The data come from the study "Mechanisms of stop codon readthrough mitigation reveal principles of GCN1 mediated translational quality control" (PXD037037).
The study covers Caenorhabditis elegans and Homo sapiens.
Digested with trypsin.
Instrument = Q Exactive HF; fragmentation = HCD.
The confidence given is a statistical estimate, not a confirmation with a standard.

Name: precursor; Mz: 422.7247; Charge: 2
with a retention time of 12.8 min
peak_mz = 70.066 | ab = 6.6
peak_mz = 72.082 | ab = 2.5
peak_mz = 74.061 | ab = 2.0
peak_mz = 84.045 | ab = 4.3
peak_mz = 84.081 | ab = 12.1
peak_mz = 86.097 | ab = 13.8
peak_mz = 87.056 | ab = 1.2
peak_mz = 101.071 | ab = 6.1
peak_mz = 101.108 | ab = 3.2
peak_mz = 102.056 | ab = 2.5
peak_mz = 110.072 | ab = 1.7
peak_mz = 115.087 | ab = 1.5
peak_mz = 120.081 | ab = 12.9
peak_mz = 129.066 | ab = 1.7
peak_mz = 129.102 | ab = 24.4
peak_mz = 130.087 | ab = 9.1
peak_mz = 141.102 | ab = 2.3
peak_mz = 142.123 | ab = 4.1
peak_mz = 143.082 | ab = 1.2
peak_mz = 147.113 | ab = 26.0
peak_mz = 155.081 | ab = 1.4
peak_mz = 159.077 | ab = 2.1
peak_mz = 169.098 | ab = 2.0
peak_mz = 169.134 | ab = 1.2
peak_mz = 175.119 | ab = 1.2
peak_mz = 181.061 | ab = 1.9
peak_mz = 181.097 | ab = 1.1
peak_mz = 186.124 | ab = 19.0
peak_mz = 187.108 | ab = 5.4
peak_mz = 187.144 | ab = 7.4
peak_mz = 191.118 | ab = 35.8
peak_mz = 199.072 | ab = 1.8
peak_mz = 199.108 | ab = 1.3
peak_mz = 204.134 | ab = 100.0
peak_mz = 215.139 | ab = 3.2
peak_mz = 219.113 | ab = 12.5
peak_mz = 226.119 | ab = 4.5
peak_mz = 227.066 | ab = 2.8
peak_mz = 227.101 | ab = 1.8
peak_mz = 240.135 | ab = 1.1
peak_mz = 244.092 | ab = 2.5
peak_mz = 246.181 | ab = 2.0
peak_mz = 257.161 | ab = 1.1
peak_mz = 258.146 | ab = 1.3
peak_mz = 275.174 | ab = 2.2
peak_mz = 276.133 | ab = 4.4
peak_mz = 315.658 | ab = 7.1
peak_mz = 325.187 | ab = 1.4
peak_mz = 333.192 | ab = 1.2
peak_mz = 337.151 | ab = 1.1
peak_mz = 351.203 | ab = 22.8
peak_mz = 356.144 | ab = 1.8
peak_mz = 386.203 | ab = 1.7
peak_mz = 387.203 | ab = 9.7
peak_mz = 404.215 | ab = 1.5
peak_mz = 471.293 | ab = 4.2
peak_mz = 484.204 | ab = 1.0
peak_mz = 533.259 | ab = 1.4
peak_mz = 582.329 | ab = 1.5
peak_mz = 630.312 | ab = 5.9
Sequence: ITPEEQK
Assignment confidence: 0.98
PTMs: none; Calculated monoisotopic mass: 843.4338 Da; Mass error: +1.2 ppm; Bond coverage: 5 of 6; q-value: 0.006; Source protein: Lipase_GDSL domain-containing protein (CELE_F36A2.9, Q8I4J6); Protein positions: 62-68; Protein's organism: Caenorhabditis elegans; Order not fixed by the main ion series: I1-T2
Fragment matches:
imm. P: 70.066
imm. T: 74.061
imm. E-H2O: 84.045
imm. K-NH3: 84.081
imm. L/I: 86.097
imm. Q: 101.071
imm. K: 101.108
imm. E: 102.056
y1-H2O: 129.102
y1-NH3: 130.087
y1: 147.113
a2: 187.144
b2: 215.139
y2-H2O: 257.161
y2-NH3: 258.146
y2: 275.174
y5++: 315.658
internal PEE: 356.144
y3-H2O: 386.203
y3: 404.215
internal PEEQ: 484.204
y4: 533.259
y5: 630.312